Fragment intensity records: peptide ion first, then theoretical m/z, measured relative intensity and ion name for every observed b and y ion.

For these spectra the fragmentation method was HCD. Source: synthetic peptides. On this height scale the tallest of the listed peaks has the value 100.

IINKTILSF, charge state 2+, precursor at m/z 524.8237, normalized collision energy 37
> [166.086,100%] = y1
> [227.175,25%] = b2
> [253.118,67%] = y2
> [341.218,9%] = b3
> [366.202,2%] = y3
> [469.313,14%] = b4
> [570.361,39%] = b5
> [580.334,4%] = y5
> [683.445,20%] = b6
> [708.429,6%] = y6
> [796.529,5%] = b7
> [822.472,16%] = y7
> [883.561,2%] = b8
> [935.556,5%] = y8

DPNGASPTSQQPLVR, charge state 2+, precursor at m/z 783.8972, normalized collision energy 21
> [175.119,21%] = y1
> [213.087,4%] = b2
> [274.187,3%] = y2
> [327.130,5%] = b3
> [384.151,13%] = b4
> [387.271,2%] = y3
> [455.188,65%] = b5
> [484.324,40%] = y4
> [513.291,4%] = y9(2+)
> [542.221,79%] = b6
> [556.807,9%] = y10(2+)
> [612.383,14%] = y5
> [620.836,6%] = y12(2+)
> [639.273,1%] = b7
> [677.857,29%] = y13(2+)
> [726.384,16%] = y14(2+)
> [740.321,5%] = b8
> [740.441,6%] = y6
> [928.521,1%] = y8
> [955.412,8%] = b10
> [1025.574,100%] = y9
> [1083.470,21%] = b11
> [1112.606,72%] = y10
> [1183.643,9%] = y11
> [1240.664,13%] = y12
> [1293.607,3%] = b13
> [1354.707,2%] = y13
> [1392.675,11%] = b14

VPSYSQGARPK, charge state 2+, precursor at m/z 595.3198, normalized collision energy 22
> [197.128,8%] = b2
> [244.166,10%] = y2
> [284.160,4%] = b3
> [400.267,4%] = y3
> [447.224,5%] = b4
> [453.743,2%] = y8(2+)
> [471.304,2%] = y4
> [473.741,2%] = b9(2+)
> [497.259,16%] = y9(2+)
> [522.267,2%] = b10(2+)
> [528.325,9%] = y5
> [534.256,2%] = b5
> [545.786,100%] = y10(2+)
> [656.384,5%] = y6
> [662.314,3%] = b6
> [743.416,13%] = y7
> [790.373,2%] = b8
> [906.479,5%] = y8
> [946.474,11%] = b9
> [993.511,14%] = y9
> [1090.564,3%] = y10

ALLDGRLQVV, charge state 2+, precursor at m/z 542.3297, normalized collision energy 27
> [118.086,10%] = y1
> [185.128,74%] = b2
> [217.155,22%] = y2
> [298.213,12%] = b3
> [345.213,2%] = y3
> [413.239,6%] = b4
> [434.256,21%] = b8(2+)
> [450.269,24%] = y8(2+)
> [483.790,12%] = b9(2+)
> [506.811,5%] = y9(2+)
> [614.398,1%] = y5
> [626.362,4%] = b6
> [671.420,29%] = y6
> [739.446,5%] = b7
> [786.447,80%] = y7
> [867.505,42%] = b8
> [899.531,100%] = y8
> [966.573,11%] = b9

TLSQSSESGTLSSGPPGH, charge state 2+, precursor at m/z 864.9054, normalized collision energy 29
> [156.077,19%] = y1
> [215.139,51%] = b2
> [310.151,23%] = y3
> [407.204,89%] = y4
> [464.225,47%] = y5
> [551.257,48%] = y6
> [638.289,83%] = y7
> [714.323,13%] = y15(2+)
> [751.373,26%] = y8
> [852.421,20%] = y9
> [909.442,73%] = y10
> [996.474,85%] = y11
> [1125.517,44%] = y12
> [1212.549,70%] = y13
> [1299.581,100%] = y14
> [1514.672,29%] = y16

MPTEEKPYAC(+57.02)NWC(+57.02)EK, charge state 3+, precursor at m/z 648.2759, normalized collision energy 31
> [147.113,16%] = y1
> [229.101,11%] = b2
> [276.155,10%] = y2
> [330.148,10%] = b3
> [436.186,23%] = y3
> [448.673,3%] = y6(2+)
> [459.191,3%] = b4
> [588.233,5%] = b5
> [604.260,2%] = b10(2+)
> [614.250,26%] = y9(2+)
> [622.265,18%] = y4
> [678.297,23%] = y10(2+)
> [716.328,3%] = b6
> [736.308,18%] = y5
> [742.818,18%] = y11(2+)
> [807.340,37%] = y12(2+)
> [857.864,92%] = y13(2+)
> [896.339,27%] = y6
> [906.390,82%] = y14(2+)
> [967.376,26%] = y7
> [1130.439,10%] = y8
> [1227.492,100%] = y9
> [1355.587,6%] = y10
> [1484.630,3%] = y11